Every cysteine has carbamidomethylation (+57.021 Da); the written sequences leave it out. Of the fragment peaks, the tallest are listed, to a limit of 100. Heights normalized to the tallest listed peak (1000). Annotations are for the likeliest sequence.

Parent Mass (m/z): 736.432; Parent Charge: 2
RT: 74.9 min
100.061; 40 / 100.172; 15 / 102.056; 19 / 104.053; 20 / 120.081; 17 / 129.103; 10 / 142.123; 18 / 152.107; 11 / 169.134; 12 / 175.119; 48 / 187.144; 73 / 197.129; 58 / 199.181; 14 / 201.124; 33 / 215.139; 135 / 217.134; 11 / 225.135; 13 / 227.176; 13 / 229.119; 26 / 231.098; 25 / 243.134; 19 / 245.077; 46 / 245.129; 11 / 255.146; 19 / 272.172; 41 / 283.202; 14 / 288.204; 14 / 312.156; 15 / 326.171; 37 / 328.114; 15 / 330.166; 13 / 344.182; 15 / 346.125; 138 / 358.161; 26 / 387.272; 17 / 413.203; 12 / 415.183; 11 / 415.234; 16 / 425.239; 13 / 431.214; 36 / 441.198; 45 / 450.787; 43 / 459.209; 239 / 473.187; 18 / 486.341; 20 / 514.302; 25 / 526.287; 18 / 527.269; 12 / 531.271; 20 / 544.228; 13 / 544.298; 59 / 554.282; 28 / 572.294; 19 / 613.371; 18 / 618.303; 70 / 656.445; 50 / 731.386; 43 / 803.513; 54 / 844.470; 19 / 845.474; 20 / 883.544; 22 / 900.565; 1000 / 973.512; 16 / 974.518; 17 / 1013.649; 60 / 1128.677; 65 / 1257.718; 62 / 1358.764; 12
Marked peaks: 175.119 is y1, 288.204 is y2, 387.272 is y3, 486.341 is y4, 656.445 is y6, 803.513 is y7, 900.565 is y8, 450.787 is y8^2, 1013.649 is y9, 1128.677 is y10, 1257.718 is y11, 1358.764 is y12, 215.139 is b2, 344.182 is b3, 459.209 is b4, 572.294 is b5, 883.544 is y8-NH3, 197.129 is b2-H2O, 326.171 is b3-H2O, 441.198 is b4-H2O, 554.282 is b5-H2O, 187.144 is a2, 431.214 is a4, 544.298 is a5, 201.124 is DI-CO internal, 217.134 is PF-CO internal, 229.119 is DI internal, 231.098 is TE internal, 245.077 is ED internal, 245.129 is PF internal, 328.114 is TED-H2O internal, 346.125 is TED internal, 358.161 is EDI internal, 415.234 is IPFG internal, 514.302 is PFGLV internal, 613.371 is PFGLVV internal, 102.056 is imm. E, 120.081 is imm. F
Ranked matches:
1. LTEDIPFGLVVIR (high)
Modifications: none | Molecular formula: C69H114N16O19 | Theoretical neutral mass: 1470.8446 Da | Cleavages seen: 11 of 12 | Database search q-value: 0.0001 | Measured neutral mass: 1470.849 Da | Peptide ends: one end was not made by the enzyme | Stretches of unproven order: G8-L9

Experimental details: In terms of species, the sample is from Actinia fragacea. Experimental condition: extract: SDT buffer protein extract, trypsin digest. Proteolysis was carried out with trypsin. Which instrument and fragmentation? Q Exactive HF and HCD.